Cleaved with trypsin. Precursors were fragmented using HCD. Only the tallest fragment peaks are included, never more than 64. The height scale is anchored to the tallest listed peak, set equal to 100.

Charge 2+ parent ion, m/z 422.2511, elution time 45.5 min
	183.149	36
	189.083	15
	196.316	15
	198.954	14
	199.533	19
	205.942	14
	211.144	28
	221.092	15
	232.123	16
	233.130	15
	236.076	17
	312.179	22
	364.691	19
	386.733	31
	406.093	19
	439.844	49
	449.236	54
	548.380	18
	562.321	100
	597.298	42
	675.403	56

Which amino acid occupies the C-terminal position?
R (arginine).

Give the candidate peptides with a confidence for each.
APIIHHR (prob. 0.99)

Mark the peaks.
562.321 = y4 | 675.403 = y5 | 449.236 = y3 | 183.149 = internal-PI-CO | 386.733 = y6 2+ | 211.144 = internal-PI | 312.179 = y2

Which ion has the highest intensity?
The peak at m/z 562.321 is y4: the last 4 residues (IHHR), charge 1+.